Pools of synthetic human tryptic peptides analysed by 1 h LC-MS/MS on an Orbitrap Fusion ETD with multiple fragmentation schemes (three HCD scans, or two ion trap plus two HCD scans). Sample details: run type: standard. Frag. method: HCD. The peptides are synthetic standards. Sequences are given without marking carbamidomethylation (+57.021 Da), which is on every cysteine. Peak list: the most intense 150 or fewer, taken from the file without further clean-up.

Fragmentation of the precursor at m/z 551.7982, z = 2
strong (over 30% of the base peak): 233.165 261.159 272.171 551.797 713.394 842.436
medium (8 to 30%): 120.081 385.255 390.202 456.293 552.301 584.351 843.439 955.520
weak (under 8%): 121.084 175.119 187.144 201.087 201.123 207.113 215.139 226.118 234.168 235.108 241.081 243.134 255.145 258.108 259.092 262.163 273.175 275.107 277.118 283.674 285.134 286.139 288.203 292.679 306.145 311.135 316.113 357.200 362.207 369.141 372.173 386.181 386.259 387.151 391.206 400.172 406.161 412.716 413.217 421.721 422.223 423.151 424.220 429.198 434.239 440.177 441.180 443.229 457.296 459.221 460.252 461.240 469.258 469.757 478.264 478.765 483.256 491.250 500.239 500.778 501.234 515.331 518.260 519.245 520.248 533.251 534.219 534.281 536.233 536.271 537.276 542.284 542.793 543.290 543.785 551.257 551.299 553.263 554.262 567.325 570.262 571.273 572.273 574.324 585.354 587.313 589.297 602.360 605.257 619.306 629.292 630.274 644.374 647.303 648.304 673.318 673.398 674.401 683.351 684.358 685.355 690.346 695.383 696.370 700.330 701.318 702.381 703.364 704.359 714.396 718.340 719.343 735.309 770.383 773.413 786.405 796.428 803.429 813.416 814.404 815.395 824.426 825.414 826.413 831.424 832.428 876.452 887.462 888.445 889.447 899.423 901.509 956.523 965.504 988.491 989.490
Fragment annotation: 120.081 imm F; 121.084 imm F M+1; 175.119 y1; 215.139 internal-LE-CO; 233.165 a2; 234.168 a2 M+1; 241.081 internal-EE-H2O; 243.134 internal-LE; 255.145 y2-NH3; 258.108 internal-EQ; 259.092 internal-EE; 261.159 b2; 262.163 b2 M+1; 272.171 y2; 273.175 y2 M+1; 292.679 y5²⁺; 357.200 y6²⁺; 362.207 a3; 369.141 internal-EEQ-H2O; 372.173 internal-LEE; 385.255 y3; 386.259 y3 M+1; 387.151 internal-EEQ; 390.202 b3; 391.206 b3 M+1; 412.716 y7-H2O²⁺; 413.217 y7-H2O²⁺ M+1; 421.721 y7²⁺; 422.223 y7²⁺ M+1; 456.293 y4; 457.296 y4 M+1; 469.258 y8-H2O²⁺; 469.757 y8-H2O²⁺ M+1; 478.264 y8²⁺; 478.765 y8²⁺ M+1; 491.250 a4; 501.234 b4-H2O; 519.245 b4; 520.248 b4 M+1; 542.793 parent-H2O²⁺; 543.290 parent-H2O²⁺ M+1; 551.797 parent²⁺; 552.301 parent²⁺ M+1; 567.325 y5-NH3; 584.351 y5; 585.354 y5 M+1; 619.306 a5; 629.292 b5-H2O; 630.274 b5-NH3; 647.303 b5; 648.304 b5 M+1; 690.346 a6; 695.383 y6-H2O; 696.370 y6-NH3; 700.330 b6-H2O; 701.318 b6-NH3; 713.394 y6; 714.396 y6 M+1; 718.340 b6; 719.343 b6 M+1; 803.429 a7; 813.416 b7-H2O; 814.404 b7-NH3; 824.426 y7-H2O; 825.414 y7-NH3; 826.413 y7-NH3 M+1; 831.424 b7; 832.428 b7 M+1; 842.436 y7; 843.439 y7 M+1; 955.520 y8; 956.523 y8 M+1
Peptide call: FLEEQALPR
Estimated probability: 99%
Mods: none
Molecular formula: C50H79N13O15
Monoisotopic mass: 1101.5819 Da
Precursor mass error: -0.0 ppm
Explained intensity: 91%
Measured neutral mass: 1101.582 Da